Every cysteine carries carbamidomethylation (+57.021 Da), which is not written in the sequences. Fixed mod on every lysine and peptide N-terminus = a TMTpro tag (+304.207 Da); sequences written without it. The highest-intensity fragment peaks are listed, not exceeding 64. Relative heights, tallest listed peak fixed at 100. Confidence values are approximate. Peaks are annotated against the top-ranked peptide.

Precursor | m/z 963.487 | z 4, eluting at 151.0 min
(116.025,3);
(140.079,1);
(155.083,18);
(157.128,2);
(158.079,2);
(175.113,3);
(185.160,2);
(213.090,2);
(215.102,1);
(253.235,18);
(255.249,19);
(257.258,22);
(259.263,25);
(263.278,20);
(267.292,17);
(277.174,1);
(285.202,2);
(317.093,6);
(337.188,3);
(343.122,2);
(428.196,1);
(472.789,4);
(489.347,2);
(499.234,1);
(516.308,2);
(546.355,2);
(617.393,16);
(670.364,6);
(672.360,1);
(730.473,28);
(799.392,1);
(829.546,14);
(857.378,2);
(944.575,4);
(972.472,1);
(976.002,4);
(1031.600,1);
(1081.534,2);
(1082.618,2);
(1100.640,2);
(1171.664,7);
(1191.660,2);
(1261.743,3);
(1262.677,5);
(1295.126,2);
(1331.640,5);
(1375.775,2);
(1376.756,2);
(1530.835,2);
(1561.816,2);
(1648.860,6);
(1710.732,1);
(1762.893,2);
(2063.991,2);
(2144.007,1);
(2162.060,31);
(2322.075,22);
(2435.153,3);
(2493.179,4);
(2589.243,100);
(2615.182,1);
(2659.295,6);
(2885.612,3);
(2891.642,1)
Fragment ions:
mz,ion
670.364,y(6)
1375.775,y(10)
1561.816,y(11) +W
1648.860,y(12) +S
2162.060,y(16)
1081.534,y(16)++
2322.075,y(17) +C
2435.153,y(18) +L
2589.243,y(20) +PG
1295.126,y(20)++
546.355,b(3) +ALG
617.393,b(4) +A
730.473,b(5) +L
829.546,b(6) +V
944.575,b(7) +D
1031.600,b(8) +S
1191.660,b(9) +C
1262.677,b(10) +A
1171.664,y(8)-H2O
2144.007,y(16)-H2O
155.083,int. PG
215.102,int. VD
428.196,int. PGLC
Proposed peptide: ALGALVDSCAPGLCPDWDSWDASKPVNNAR - 0.99
PTMs: only the fixed ones; Theoretical neutral mass: 3849.9064 Da; Matched intensity: 57%; Bonds covered: 15 of 29; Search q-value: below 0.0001; Precursor neutral mass: 3849.919 Da; Order taken from the database: A1-G3, P11-G12, P15-D18, D21-K24, P25-R30

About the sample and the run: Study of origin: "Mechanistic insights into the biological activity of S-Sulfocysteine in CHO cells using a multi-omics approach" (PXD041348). The biological material was derived from Cricetulus griseus. Sample details: run type: fraction series; strain: CHO-K1 GS; material: cells; extract: tryptic peptides, high pH reversed-phase fraction; fraction: fraction 3. The digestion used trypsin. Spectra from timsTOF Pro.